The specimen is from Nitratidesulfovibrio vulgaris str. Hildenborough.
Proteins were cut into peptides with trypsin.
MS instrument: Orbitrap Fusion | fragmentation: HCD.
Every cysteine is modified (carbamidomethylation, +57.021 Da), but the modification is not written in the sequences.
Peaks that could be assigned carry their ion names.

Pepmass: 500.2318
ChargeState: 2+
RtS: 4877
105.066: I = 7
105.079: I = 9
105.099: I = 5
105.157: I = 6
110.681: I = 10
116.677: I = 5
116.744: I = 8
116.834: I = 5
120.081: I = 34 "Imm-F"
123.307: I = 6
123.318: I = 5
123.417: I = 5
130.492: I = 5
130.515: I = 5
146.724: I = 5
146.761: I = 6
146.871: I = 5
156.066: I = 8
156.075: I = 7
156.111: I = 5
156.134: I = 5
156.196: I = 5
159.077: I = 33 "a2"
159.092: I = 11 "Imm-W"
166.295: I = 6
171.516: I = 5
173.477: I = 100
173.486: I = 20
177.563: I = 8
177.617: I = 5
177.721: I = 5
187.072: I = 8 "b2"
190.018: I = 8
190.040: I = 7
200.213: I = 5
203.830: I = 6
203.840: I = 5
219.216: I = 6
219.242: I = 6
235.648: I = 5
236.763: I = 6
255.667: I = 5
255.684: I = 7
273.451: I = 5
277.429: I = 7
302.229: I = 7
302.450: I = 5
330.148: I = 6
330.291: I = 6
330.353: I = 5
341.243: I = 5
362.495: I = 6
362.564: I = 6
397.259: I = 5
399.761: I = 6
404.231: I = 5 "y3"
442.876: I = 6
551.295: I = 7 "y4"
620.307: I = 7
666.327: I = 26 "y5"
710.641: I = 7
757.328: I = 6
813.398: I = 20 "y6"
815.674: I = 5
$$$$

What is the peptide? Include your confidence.
DAFDFWAK (0.98)